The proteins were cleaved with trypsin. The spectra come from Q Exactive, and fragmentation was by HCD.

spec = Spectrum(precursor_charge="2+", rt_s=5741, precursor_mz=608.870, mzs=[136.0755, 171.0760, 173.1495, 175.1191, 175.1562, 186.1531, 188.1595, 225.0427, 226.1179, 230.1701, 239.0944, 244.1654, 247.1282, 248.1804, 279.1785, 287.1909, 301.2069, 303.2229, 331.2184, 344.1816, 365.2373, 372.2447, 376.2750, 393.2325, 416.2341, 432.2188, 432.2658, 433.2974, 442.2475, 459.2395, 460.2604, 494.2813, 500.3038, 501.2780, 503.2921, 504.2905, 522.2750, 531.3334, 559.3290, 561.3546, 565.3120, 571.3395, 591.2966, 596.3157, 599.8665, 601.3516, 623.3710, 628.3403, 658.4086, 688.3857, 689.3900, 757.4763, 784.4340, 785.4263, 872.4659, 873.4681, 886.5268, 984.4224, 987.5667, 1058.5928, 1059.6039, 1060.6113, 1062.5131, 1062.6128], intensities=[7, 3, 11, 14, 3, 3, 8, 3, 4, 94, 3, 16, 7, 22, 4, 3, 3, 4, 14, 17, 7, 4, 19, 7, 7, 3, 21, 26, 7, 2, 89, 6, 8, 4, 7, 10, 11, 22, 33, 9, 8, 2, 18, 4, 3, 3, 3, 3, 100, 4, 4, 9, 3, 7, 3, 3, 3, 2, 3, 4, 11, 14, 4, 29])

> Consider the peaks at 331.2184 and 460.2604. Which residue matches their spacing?
Gap of 129.0420 observed, consistent with residue mass 129.0426 for glutamate (E).

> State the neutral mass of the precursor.
By the relation M = (m/z − 1.00728) × 2, M is 1215.725 Da.

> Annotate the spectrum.
y1 376.2750, y2 433.2974, y3 561.3546, y4 658.4086, y5 757.4763, y6 886.5268, b1 331.2184, b2 460.2604, b3 559.3290, b5 784.4340, b2-18 442.2475, a1 303.2229, a2 432.2658, a3 531.3334, parent-18(2+) 599.8665, internal PQ 226.1179, whole tag 230.1701

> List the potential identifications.
(+229.16)-TEVPQGK(+229.16) - very high

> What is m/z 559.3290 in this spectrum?
The signal at m/z 559.3290 is annotated b3: the first 3 residues (TEV), charge 1+.

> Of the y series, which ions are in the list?
y1, y2, y3, y4, y5 and y6.